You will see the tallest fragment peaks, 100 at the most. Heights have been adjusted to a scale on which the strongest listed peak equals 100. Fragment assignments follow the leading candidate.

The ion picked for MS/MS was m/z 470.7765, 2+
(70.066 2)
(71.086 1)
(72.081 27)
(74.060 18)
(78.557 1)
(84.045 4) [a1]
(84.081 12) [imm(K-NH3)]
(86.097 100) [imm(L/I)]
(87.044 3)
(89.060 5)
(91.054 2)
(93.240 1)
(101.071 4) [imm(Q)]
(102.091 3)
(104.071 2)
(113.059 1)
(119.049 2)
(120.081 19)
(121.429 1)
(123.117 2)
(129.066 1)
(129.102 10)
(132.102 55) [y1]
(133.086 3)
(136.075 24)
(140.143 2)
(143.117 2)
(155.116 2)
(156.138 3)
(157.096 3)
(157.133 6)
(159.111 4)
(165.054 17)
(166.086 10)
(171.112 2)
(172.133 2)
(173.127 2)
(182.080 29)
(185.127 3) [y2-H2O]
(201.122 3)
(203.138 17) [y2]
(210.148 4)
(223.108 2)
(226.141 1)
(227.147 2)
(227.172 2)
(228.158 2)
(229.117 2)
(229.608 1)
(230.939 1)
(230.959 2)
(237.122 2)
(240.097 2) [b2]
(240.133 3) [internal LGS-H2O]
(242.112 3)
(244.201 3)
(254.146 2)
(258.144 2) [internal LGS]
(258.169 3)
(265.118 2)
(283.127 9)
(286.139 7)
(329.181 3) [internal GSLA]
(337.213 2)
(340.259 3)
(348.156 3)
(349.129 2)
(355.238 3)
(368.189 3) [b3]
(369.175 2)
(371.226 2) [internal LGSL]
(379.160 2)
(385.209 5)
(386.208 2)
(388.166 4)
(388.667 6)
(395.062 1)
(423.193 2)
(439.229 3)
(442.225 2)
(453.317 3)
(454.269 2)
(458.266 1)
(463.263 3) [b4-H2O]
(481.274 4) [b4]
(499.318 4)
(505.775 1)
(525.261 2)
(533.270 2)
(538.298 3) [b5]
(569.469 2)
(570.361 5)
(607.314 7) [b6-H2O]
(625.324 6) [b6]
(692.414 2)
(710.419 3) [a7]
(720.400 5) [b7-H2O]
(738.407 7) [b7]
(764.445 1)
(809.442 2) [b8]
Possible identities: {"[-17.0265]-QQKLGSLAL": "high"}
Precursor error: -0.5 ppm | Protein: Hsp90 co-chaperone Cdc37-like 1 (CDC37L1, Q7L3B6) | Location: 75-83 | Measured neutral mass: 939.538 Da | Order not fixed by the main ion series: Q1-Q2

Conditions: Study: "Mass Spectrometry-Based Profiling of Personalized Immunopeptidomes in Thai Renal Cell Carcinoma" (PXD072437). Sample origin: Homo sapiens. Sample conditions: material: kidney tumour tissue; clinical group: renal cell carcinoma; extract: HLA class I immunopeptides (W6/32 immunoprecipitation); fraction: 4. Digestion protocol: none (no protease). For these measurements the instrument was Q Exactive HF.